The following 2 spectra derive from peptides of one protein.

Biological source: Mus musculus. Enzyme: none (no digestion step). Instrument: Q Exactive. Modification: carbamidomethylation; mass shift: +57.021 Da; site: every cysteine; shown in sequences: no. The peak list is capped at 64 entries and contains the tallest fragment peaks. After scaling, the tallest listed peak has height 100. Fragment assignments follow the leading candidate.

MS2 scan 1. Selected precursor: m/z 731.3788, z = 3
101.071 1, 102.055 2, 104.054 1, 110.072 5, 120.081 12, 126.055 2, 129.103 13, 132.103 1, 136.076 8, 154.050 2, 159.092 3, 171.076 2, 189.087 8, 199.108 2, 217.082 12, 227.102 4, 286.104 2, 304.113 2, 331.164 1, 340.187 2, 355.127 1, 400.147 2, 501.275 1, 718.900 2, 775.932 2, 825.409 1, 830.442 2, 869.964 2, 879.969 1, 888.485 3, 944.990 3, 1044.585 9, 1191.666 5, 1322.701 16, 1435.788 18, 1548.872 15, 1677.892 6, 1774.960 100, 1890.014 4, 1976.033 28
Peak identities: 1774.96 y15, 1976.03 y17, 1435.79 y12, 1322.70 y11, 1548.87 y13, 120.08 F immonium, 217.08 b2, 1044.59 y9, 189.09 a2, 136.08 Y immonium, 1677.89 y14, 1191.67 y10, 227.10 internal PE, 944.99 y16²⁺, 830.44 y14-H2O²⁺, 400.15 b4-H2O, 102.06 E immonium, 286.10 b3-H2O, 340.19 internal PEL, 199.11 internal PE-CO, 304.11 b3, 104.05 M immonium
Match: SESNPELLMFPSVYPGLRR 99%

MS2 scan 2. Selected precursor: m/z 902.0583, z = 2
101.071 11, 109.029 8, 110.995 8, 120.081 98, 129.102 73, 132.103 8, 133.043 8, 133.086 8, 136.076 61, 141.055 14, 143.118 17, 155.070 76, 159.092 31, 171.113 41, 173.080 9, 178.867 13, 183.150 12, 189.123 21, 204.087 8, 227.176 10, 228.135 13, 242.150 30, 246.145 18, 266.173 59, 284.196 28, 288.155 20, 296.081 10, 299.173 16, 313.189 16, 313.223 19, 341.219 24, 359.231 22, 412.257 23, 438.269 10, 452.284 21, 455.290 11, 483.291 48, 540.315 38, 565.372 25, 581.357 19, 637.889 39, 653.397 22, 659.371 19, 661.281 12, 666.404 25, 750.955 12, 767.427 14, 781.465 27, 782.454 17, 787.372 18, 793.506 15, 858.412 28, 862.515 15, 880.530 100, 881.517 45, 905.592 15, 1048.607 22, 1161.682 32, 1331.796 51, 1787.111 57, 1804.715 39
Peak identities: 880.53 b10, 1331.80 b15, 483.29 b6, 171.11 y2-H2O, 540.32 b7, 1161.68 b13, 242.15 b3, 284.20 internal IVA, 781.47 b9, 565.37 internal PAILGI, 341.22 b4, 412.26 b5, 1048.61 b12, 359.23 y4, 653.40 b8, 189.12 y2, 313.22 a4, 246.15 y3, 313.19 internal AAGL, 299.17 internal GLQ, 862.52 b10-H2O, 228.14 y3-H2O, 101.07 a2, 438.27 internal LQVP, 132.10 y1
Match: AGIVAAGLQVPAILGILGGI 99%

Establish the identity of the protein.
Cadherin-1 (Cdh1, P09803).

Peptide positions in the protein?
SESNPELLMFPSVYPGLRR (135-153), AGIVAAGLQVPAILGILGGI (700-719).

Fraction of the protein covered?
Sequence coverage is 4% (39 of 884 residues).